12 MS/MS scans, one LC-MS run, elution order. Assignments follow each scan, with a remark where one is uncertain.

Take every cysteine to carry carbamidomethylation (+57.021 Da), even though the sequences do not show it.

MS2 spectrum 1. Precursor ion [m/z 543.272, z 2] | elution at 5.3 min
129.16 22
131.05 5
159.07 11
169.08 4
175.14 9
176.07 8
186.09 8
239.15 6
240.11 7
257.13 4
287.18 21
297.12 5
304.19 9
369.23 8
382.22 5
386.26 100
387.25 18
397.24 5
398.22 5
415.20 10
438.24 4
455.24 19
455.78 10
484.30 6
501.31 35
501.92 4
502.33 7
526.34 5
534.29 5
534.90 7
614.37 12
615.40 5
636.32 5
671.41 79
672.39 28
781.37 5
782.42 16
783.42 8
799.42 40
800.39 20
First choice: TGQQGIDPNR
Certainty: 99%
Assignments:
129.16 22 unknown
131.05 5 a2
159.07 11 b2
169.08 4 unknown
175.14 9 y1
176.07 8 unknown
186.09 8 unknown
239.15 6 unknown
240.11 7 unknown
257.13 4 unknown
287.18 21 b3
297.12 5 unknown
304.19 9 unknown
369.23 8 y3-NH3
382.22 5 unknown
386.26 100 y3
387.25 18 unknown
397.24 5 b4-H2O
398.22 5 b4-NH3
415.20 10 b4
438.24 4 unknown
455.24 19 b5-NH3
455.78 10 unknown
484.30 6 y4-NH3
501.31 35 y4
501.92 4 unknown
502.33 7 unknown
526.34 5 unknown
534.29 5 p-H2O++
534.90 7 unknown
614.37 12 y5
615.40 5 y5 iso1
636.32 5 unknown
671.41 79 y6
672.39 28 y6 iso1
781.37 5 y7-H2O
782.42 16 y7-NH3
783.42 8 y7-NH3 iso1
799.42 40 y7
800.39 20 y7 iso1

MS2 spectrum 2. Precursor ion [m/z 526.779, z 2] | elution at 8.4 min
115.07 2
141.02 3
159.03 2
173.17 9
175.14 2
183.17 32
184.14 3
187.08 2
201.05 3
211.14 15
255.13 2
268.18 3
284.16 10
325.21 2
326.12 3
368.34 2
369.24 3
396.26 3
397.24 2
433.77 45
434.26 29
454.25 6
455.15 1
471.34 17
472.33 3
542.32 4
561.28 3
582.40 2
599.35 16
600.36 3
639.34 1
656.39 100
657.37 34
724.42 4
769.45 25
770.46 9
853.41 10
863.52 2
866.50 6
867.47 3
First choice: ADPLGGAPQAR
Certainty: 99%
Assignments:
115.07 2 unknown
141.02 3 unknown
159.03 2 a2
173.17 9 unknown
175.14 2 y1
183.17 32 unknown
184.14 3 unknown
187.08 2 b2
201.05 3 unknown
211.14 15 unknown
255.13 2 unknown
268.18 3 unknown
284.16 10 b3
325.21 2 unknown
326.12 3 unknown
368.34 2 unknown
369.24 3 a4
396.26 3 unknown
397.24 2 b4
433.77 45 y9++
434.26 29 unknown
454.25 6 unknown
455.15 1 unknown
471.34 17 y4
472.33 3 y4 iso1
542.32 4 y5
561.28 3 unknown
582.40 2 unknown
599.35 16 y6
600.36 3 y6 iso1
639.34 1 y7-NH3
656.39 100 y7
657.37 34 y7 iso1
724.42 4 unknown
769.45 25 y8
770.46 9 y8 iso1
853.41 10 unknown
863.52 2 unknown
866.50 6 y9
867.47 3 y9 iso1

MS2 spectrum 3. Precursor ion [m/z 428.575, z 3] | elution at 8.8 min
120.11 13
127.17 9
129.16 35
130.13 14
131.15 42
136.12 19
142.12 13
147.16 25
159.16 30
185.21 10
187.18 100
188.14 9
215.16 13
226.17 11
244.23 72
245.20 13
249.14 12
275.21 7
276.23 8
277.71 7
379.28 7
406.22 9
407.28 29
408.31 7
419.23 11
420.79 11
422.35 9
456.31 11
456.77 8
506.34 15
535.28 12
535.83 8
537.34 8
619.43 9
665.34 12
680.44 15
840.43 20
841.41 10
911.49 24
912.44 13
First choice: IQHGTQIVYPK
Certainty: 99%
Assignments:
120.11 13 unknown
127.17 9 unknown
129.16 35 y1-H2O
130.13 14 unknown
131.15 42 unknown
136.12 19 Imm-Y
142.12 13 unknown
147.16 25 y1
159.16 30 unknown
185.21 10 unknown
187.18 100 unknown
188.14 9 unknown
215.16 13 unknown
226.17 11 y2-H2O
244.23 72 y2
245.20 13 unknown
249.14 12 unknown
275.21 7 unknown
276.23 8 unknown
277.71 7 unknown
379.28 7 b3
406.22 9 unknown
407.28 29 y3
408.31 7 unknown
419.23 11 b4-NH3
420.79 11 unknown
422.35 9 unknown
456.31 11 unknown
456.77 8 unknown
506.34 15 y4
535.28 12 unknown
535.83 8 unknown
537.34 8 b5
619.43 9 y5
665.34 12 b6
680.44 15 unknown
840.43 20 unknown
841.41 10 unknown
911.49 24 unknown
912.44 13 unknown

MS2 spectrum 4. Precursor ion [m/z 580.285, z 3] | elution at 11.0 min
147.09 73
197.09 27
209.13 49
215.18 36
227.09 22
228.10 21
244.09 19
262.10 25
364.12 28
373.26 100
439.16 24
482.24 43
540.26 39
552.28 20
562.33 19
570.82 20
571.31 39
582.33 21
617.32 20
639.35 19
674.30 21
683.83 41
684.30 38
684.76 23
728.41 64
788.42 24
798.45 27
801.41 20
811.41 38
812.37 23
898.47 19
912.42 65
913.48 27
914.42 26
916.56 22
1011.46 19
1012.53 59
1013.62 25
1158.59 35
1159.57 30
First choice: HASSVVFVTGHEDPEK
Certainty: 99%
Assignments:
147.09 73 y1
197.09 27 unknown
209.13 49 b2
215.18 36 unknown
227.09 22 unknown
228.10 21 unknown
244.09 19 unknown
262.10 25 unknown
364.12 28 unknown
373.26 100 y3
439.16 24 unknown
482.24 43 b5
540.26 39 unknown
552.28 20 unknown
562.33 19 unknown
570.82 20 y10-H2O++
571.31 39 unknown
582.33 21 unknown
617.32 20 y5
639.35 19 unknown
674.30 21 unknown
683.83 41 b13++
684.30 38 unknown
684.76 23 unknown
728.41 64 b7
788.42 24 unknown
798.45 27 unknown
801.41 20 y15++
811.41 38 y7
812.37 23 y7 iso1
898.47 19 unknown
912.42 65 y8
913.48 27 y8 iso1
914.42 26 unknown
916.56 22 unknown
1011.46 19 y9
1012.53 59 unknown
1013.62 25 unknown
1158.59 35 y10
1159.57 30 y10 iso1

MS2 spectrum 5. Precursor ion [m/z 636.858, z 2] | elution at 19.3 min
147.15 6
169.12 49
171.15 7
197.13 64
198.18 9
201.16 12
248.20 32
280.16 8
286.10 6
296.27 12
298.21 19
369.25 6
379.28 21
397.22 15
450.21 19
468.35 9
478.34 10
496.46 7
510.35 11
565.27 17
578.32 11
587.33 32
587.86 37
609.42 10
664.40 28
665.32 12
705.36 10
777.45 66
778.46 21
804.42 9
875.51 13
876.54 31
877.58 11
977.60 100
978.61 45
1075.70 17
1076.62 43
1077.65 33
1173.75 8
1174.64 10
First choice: VPVTVIVDSDTK
Certainty: 99%
Assignments:
147.15 6 y1
169.12 49 a2
171.15 7 unknown
197.13 64 b2
198.18 9 unknown
201.16 12 unknown
248.20 32 y2
280.16 8 unknown
286.10 6 unknown
296.27 12 b3
298.21 19 unknown
369.25 6 a4
379.28 21 b4-H2O
397.22 15 b4
450.21 19 y4
468.35 9 a5
478.34 10 b5-H2O
496.46 7 b5
510.35 11 unknown
565.27 17 y5
578.32 11 y11-H2O++
587.33 32 y11++
587.86 37 unknown
609.42 10 b6
664.40 28 y6
665.32 12 y6 iso1
705.36 10 unknown
777.45 66 y7
778.46 21 y7 iso1
804.42 9 unknown
875.51 13 unknown
876.54 31 y8
877.58 11 y8 iso1
977.60 100 y9
978.61 45 y9 iso1
1075.70 17 unknown
1076.62 43 y10
1077.65 33 y10 iso1
1173.75 8 y11
1174.64 10 unknown

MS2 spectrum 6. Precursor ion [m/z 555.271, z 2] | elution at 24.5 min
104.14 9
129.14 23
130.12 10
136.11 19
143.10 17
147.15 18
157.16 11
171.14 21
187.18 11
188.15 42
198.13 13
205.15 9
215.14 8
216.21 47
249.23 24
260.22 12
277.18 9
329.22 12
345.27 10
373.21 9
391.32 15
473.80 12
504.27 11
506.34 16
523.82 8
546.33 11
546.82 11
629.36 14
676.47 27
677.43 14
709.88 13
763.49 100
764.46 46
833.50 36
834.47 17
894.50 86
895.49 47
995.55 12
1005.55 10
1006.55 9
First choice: NTMSGIDMLK
Certainty: 99%
Assignments:
104.14 9 Imm-M
129.14 23 y1-H2O
130.12 10 unknown
136.11 19 unknown
143.10 17 unknown
147.15 18 y1
157.16 11 unknown
171.14 21 unknown
187.18 11 unknown
188.15 42 a2
198.13 13 b2-H2O
205.15 9 unknown
215.14 8 unknown
216.21 47 b2
249.23 24 unknown
260.22 12 y2
277.18 9 unknown
329.22 12 b3-H2O
345.27 10 unknown
373.21 9 y3-H2O or y7-H2O++
391.32 15 y3
473.80 12 unknown
504.27 11 unknown
506.34 16 y4
523.82 8 unknown
546.33 11 p-H2O++
546.82 11 unknown
629.36 14 unknown
676.47 27 y6
677.43 14 y6 iso1
709.88 13 unknown
763.49 100 y7
764.46 46 y7 iso1
833.50 36 unknown
834.47 17 unknown
894.50 86 y8
895.49 47 y8 iso1
995.55 12 y9
1005.55 10 unknown
1006.55 9 unknown

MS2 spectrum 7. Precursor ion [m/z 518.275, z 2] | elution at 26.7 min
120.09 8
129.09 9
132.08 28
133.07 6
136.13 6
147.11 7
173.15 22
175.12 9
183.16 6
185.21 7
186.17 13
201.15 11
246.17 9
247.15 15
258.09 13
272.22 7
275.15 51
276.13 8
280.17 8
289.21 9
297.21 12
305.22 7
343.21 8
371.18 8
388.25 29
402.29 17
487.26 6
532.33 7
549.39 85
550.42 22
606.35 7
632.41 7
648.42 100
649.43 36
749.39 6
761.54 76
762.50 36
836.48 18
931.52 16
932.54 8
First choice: NCLVFLNR
Certainty: 99%
Assignments:
120.09 8 Imm-F
129.09 9 unknown
132.08 28 unknown
133.07 6 unknown
136.13 6 unknown
147.11 7 unknown
173.15 22 unknown
175.12 9 y1
183.16 6 unknown
185.21 7 unknown
186.17 13 unknown
201.15 11 unknown
246.17 9 unknown
247.15 15 a2
258.09 13 b2-NH3
272.22 7 y2-NH3
275.15 51 b2
276.13 8 unknown
280.17 8 unknown
289.21 9 y2
297.21 12 unknown
305.22 7 unknown
343.21 8 unknown
371.18 8 b3-NH3
388.25 29 b3
402.29 17 y3
487.26 6 b4
532.33 7 y4-NH3
549.39 85 y4
550.42 22 y4 iso1
606.35 7 a5
632.41 7 unknown
648.42 100 y5
649.43 36 y5 iso1
749.39 6 unknown
761.54 76 y6
762.50 36 y6 iso1
836.48 18 unknown
931.52 16 unknown
932.54 8 unknown

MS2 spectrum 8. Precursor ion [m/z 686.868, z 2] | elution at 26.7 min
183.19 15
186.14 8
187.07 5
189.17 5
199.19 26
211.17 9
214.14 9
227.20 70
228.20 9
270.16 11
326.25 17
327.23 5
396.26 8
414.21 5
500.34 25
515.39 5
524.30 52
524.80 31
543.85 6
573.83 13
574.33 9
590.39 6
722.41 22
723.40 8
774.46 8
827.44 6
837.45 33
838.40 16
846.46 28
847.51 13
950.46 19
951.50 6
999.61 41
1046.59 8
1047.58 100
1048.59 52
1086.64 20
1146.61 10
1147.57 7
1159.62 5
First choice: ILVPLDGSANSMR
Certainty: 90%
Assignments:
183.19 15 unknown
186.14 8 unknown
187.07 5 unknown
189.17 5 unknown
199.19 26 a2
211.17 9 unknown
214.14 9 unknown
227.20 70 b2
228.20 9 unknown
270.16 11 unknown
326.25 17 b3
327.23 5 unknown
396.26 8 unknown
414.21 5 unknown
500.34 25 unknown
515.39 5 y10-H2O++
524.30 52 y10++
524.80 31 unknown
543.85 6 unknown
573.83 13 y11++
574.33 9 unknown
590.39 6 unknown
722.41 22 y7
723.40 8 y7 iso1
774.46 8 unknown
827.44 6 unknown
837.45 33 y8
838.40 16 y8 iso1
846.46 28 unknown
847.51 13 unknown
950.46 19 y9
951.50 6 y9 iso1
999.61 41 unknown
1046.59 8 unknown
1047.58 100 y10
1048.59 52 y10 iso1
1086.64 20 unknown
1146.61 10 y11
1147.57 7 y11 iso1
1159.62 5 unknown

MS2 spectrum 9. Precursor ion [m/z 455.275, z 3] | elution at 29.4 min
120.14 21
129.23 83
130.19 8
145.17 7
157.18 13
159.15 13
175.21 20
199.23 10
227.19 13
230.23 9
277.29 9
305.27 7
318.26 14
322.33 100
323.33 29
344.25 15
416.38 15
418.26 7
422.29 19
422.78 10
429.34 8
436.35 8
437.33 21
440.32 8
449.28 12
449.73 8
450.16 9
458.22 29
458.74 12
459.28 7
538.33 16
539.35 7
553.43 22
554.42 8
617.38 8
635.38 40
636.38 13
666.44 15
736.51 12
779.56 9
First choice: KIDDILIHLQR
Certainty: 90%
Assignments:
120.14 21 unknown
129.23 83 unknown
130.19 8 unknown
145.17 7 unknown
157.18 13 y1-H2O
159.15 13 unknown
175.21 20 y1
199.23 10 unknown
227.19 13 unknown
230.23 9 unknown
277.29 9 y4++
305.27 7 unknown
318.26 14 unknown
322.33 100 unknown
323.33 29 unknown
344.25 15 unknown
416.38 15 y3
418.26 7 unknown
422.29 19 unknown
422.78 10 unknown
429.34 8 unknown
436.35 8 unknown
437.33 21 unknown
440.32 8 unknown
449.28 12 unknown
449.73 8 p-H2O+++
450.16 9 unknown
458.22 29 unknown
458.74 12 unknown
459.28 7 unknown
538.33 16 unknown
539.35 7 unknown
553.43 22 y4
554.42 8 y4 iso1
617.38 8 unknown
635.38 40 unknown
636.38 13 unknown
666.44 15 y5
736.51 12 unknown
779.56 9 y6

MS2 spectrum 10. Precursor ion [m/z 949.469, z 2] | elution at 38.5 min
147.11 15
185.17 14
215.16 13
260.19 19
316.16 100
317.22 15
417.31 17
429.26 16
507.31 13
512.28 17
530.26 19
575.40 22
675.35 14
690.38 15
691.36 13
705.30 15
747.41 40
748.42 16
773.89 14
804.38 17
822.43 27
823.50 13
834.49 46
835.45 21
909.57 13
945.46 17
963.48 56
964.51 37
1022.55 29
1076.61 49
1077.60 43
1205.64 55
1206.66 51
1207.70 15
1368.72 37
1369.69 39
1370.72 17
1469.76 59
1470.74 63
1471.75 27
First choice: SDIITYEIESGDSEVLK
Certainty: 99%
Assignments:
147.11 15 y1
185.17 14 b2-H2O
215.16 13 unknown
260.19 19 y2
316.16 100 b3
317.22 15 unknown
417.31 17 unknown
429.26 16 b4
507.31 13 unknown
512.28 17 b5-H2O
530.26 19 b5
575.40 22 y5
675.35 14 b6-H2O
690.38 15 y6
691.36 13 unknown
705.30 15 unknown
747.41 40 y7
748.42 16 y7 iso1
773.89 14 unknown
804.38 17 b7-H2O
822.43 27 b7
823.50 13 b7 iso1
834.49 46 y8
835.45 21 y8 iso1
909.57 13 unknown
945.46 17 y9-H2O
963.48 56 y9
964.51 37 y9 iso1
1022.55 29 unknown
1076.61 49 y10
1077.60 43 unknown
1205.64 55 y11
1206.66 51 y11 iso1
1207.70 15 unknown
1368.72 37 y12
1369.69 39 y12 iso1
1370.72 17 unknown
1469.76 59 y13
1470.74 63 y13 iso1
1471.75 27 unknown

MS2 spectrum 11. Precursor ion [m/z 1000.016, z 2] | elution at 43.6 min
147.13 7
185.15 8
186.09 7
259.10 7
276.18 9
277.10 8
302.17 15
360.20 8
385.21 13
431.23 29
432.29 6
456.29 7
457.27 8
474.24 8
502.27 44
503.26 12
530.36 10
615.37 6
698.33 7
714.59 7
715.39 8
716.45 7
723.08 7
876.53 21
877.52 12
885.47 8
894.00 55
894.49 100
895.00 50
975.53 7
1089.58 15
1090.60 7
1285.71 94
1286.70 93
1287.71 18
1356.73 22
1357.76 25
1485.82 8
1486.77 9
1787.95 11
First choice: LVPGFEAPVNVCWGLANR
Certainty: 99%
Assignments:
147.13 7 unknown
185.15 8 a2
186.09 7 unknown
259.10 7 unknown
276.18 9 unknown
277.10 8 unknown
302.17 15 unknown
360.20 8 y3
385.21 13 unknown
431.23 29 unknown
432.29 6 unknown
456.29 7 y4-NH3
457.27 8 unknown
474.24 8 unknown
502.27 44 unknown
503.26 12 unknown
530.36 10 y5
615.37 6 a6
698.33 7 y6-H2O
714.59 7 b7
715.39 8 unknown
716.45 7 y6
723.08 7 unknown
876.53 21 y7
877.52 12 y7 iso1
885.47 8 unknown
894.00 55 y16++
894.49 100 unknown
895.00 50 unknown
975.53 7 y8
1089.58 15 y9
1090.60 7 y9 iso1
1285.71 94 y11
1286.70 93 y11 iso1
1287.71 18 unknown
1356.73 22 y12
1357.76 25 unknown
1485.82 8 y13
1486.77 9 y13 iso1
1787.95 11 unknown

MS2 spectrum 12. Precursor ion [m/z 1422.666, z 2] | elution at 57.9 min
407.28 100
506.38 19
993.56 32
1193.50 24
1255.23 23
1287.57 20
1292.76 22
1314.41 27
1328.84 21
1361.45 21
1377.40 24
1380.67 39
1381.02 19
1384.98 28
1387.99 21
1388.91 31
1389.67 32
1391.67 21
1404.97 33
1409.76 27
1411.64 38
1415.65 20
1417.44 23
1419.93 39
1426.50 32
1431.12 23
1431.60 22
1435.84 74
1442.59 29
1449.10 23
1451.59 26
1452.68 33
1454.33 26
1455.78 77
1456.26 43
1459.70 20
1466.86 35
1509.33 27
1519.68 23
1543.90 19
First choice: ETGSISLEDDLNDYVAEGVEAMVPYK
Certainty: 60%
Assignments:
407.28 100 y3
506.38 19 y4
993.56 32 y9
1193.50 24 y11
1255.23 23 unknown
1287.57 20 unknown
1292.76 22 y12
1314.41 27 unknown
1328.84 21 unknown
1361.45 21 unknown
1377.40 24 unknown
1380.67 39 unknown
1381.02 19 unknown
1384.98 28 unknown
1387.99 21 unknown
1388.91 31 unknown
1389.67 32 b13
1391.67 21 unknown
1404.97 33 unknown
1409.76 27 unknown
1411.64 38 unknown
1415.65 20 unknown
1417.44 23 unknown
1419.93 39 unknown
1426.50 32 unknown
1431.12 23 unknown
1431.60 22 unknown
1435.84 74 unknown
1442.59 29 unknown
1449.10 23 unknown
1451.59 26 unknown
1452.68 33 unknown
1454.33 26 unknown
1455.78 77 y13
1456.26 43 unknown
1459.70 20 unknown
1466.86 35 unknown
1509.33 27 unknown
1519.68 23 unknown
1543.90 19 unknown

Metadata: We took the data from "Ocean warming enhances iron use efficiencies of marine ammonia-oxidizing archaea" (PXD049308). Material from Nitrosopumilus maritimus SCM1 was analysed. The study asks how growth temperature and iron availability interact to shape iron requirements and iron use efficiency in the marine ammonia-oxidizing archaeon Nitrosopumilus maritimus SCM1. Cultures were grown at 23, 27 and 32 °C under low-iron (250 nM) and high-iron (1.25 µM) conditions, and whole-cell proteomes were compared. Conditions of this sample: strain: SCM1; material: whole cells; medium: trace metal clean medium with 1 mM ammonia. The sample was digested using trypsin. Spectrometer: Orbitrap Fusion. Fragment masses are of low resolution, good to about 0.5 m/z.